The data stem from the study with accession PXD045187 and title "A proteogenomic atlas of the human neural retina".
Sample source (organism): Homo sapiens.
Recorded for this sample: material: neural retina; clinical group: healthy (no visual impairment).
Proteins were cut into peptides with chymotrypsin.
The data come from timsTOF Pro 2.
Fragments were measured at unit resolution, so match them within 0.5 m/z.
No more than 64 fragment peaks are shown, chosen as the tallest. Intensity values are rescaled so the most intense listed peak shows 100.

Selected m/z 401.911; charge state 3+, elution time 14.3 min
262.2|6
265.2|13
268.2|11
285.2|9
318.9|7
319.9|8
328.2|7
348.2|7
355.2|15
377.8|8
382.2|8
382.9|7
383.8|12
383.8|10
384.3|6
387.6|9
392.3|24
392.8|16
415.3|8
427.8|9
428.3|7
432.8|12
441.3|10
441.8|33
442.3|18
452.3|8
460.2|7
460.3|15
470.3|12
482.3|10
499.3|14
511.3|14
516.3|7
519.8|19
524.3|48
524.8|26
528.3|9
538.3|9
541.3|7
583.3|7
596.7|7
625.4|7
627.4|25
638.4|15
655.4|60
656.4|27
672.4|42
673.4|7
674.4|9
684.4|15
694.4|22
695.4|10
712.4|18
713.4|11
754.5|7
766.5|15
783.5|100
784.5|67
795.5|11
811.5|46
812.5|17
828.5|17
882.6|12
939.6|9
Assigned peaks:
m/z 265.2: y2
m/z 268.2: b3-NH3
m/z 285.2: b3
m/z 382.2: y7++
m/z 441.3: b4
m/z 460.3: y8++
m/z 470.3: b9++
m/z 519.8: b10++
m/z 524.3: y9++
m/z 538.3: b5
m/z 625.4: b6
m/z 712.4: b7
m/z 713.4: b7 13C
m/z 811.5: b8
m/z 812.5: b8 13C
m/z 939.6: b9
Putative peptide: GVKRPSSVKVF, 0.99
Modified residues: none; Share of listed intensity explained: 25%; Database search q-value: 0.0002; Protein: Heterogeneous nuclear ribonucleoprotein L (HNRNPL, P14866); Position in protein: 525-535; Taxon: Homo sapiens; Observed mass: 1202.711 Da; Residues the ladder does not order: G1-V2